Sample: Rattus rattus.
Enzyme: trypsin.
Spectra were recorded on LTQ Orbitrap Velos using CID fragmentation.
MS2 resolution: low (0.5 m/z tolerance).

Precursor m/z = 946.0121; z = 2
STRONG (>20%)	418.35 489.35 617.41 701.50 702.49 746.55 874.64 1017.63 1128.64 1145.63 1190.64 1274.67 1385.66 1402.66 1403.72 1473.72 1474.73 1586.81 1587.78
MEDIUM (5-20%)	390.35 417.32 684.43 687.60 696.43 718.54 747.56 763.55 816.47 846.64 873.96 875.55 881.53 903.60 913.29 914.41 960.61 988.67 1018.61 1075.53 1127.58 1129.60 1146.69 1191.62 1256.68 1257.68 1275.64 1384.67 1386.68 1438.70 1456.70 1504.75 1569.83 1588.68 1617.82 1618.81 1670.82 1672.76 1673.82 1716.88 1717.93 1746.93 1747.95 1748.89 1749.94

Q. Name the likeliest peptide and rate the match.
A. (itraq8)-LAQEQGGSDNSLLVR
Confidence in the match: confident
Alternative assignments: nothing close

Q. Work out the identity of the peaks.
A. {"a1": 390.35, "b1": 418.35, "b2": 489.35, "b3": 617.41, "y6-NH3": 684.43, "y6": 701.50, "y6 isotope": 702.49, "a4": 718.54, "b4": 746.55, "b4 isotope": 747.56, "y7": 816.47, "a5": 846.64, "b5": 874.64, "b5 isotope": 875.55, "y8 or a6": 903.60, "y9": 960.61, "b7": 988.67, "y10": 1017.63, "y10 isotope": 1018.61, "b8": 1075.53, "y11-H2O": 1127.58, "y11-NH3": 1128.64, "y11-NH3 isotope": 1129.60, "y11": 1145.63, "y11 isotope": 1146.69, "b9": 1190.64, "b9 isotope": 1191.62, "y12-H2O": 1256.68, "y12": 1274.67, "y12 isotope": 1275.64, "y13-H2O": 1384.67, "y13-NH3": 1385.66, "y13-NH3 isotope": 1386.68, "y13": 1402.66, "y13 isotope": 1403.72, "y14-NH3": 1456.70, "y14": 1473.72, "y14 isotope": 1474.73, "b12": 1504.75, "b13": 1617.82, "b13 isotope": 1618.81, "b14": 1716.88, "b14 isotope": 1717.93}

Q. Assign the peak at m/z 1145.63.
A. Ion: y11. m/z: 1145.63. Corresponds to the last 11 residues (QGGSDNSLLVR), charge 1+.

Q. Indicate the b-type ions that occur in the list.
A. b1, b2, b3, b4, b5, b7, b8, b9, b12, b13 and b14.